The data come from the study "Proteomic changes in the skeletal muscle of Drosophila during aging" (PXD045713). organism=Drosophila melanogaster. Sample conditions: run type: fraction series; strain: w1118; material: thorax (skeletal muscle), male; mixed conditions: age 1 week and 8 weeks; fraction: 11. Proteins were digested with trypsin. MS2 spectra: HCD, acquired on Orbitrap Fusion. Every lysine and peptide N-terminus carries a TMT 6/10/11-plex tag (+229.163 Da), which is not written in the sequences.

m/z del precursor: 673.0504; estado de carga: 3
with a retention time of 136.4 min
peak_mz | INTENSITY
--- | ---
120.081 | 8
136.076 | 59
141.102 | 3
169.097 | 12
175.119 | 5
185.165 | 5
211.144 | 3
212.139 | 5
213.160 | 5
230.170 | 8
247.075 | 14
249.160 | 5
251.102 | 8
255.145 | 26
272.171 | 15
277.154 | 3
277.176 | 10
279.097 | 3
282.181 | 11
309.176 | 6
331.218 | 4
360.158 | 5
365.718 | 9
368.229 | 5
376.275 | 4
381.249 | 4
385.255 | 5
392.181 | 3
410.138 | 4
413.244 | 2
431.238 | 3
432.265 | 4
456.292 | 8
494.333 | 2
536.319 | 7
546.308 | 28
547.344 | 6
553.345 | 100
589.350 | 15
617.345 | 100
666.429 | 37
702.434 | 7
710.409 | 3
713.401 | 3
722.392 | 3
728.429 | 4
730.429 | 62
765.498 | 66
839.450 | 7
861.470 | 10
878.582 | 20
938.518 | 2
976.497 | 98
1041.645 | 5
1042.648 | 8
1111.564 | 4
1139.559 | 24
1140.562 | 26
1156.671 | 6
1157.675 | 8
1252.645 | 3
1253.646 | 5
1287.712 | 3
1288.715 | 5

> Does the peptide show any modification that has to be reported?
Negative.

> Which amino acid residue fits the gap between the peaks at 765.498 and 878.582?
Measured gap 113.084 versus residue mass 113.084: a match to leucine or isoleucine (L/I).

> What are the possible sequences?
TTNAIMDYIVLPALPR
Confidence: 99%
Lower-ranked matches: none

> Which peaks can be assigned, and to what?
136.076  imm(Y)
141.102  PA-CO internal
169.097  PA internal
175.119  y1
185.165  IV-CO internal
211.144  LP internal
213.160  IV internal
230.170  cleaved tag
247.075  MD internal
249.160  YI-CO internal
251.102  DY-CO internal
255.145  y2-NH3
272.171  y2
277.154  YI internal
277.176  y5^2
279.097  DY internal
282.181  LPA internal
331.218  b1
360.158  IMD internal
368.229  y3-NH3
381.249  VLPA internal
385.255  y3
392.181  DYI internal
410.138  MDY internal
432.265  b2
456.292  y4
536.319  y5-NH3
546.308  b3
553.345  y5
589.350  a4
617.345  b4
666.429  y6
702.434  a5
713.401  b5-NH3
730.429  b5
765.498  y7
861.470  b6
878.582  y8
976.497  b7
1041.645  y9
1111.564  a8
1139.559  b8
1140.562  b8 13C
1156.671  y10
1157.675  y10 13C
1252.645  b9
1253.646  b9 13C
1287.712  y11
1288.715  y11 13C

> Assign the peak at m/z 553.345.
m/z 553.345 is due to y5, that is, the last 5 residues (PALPR), charge 1+.

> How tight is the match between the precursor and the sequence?
The calculated m/z comes out at 673.0500, for an error of +0.6 ppm.

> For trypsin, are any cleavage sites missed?
Zero missed sites.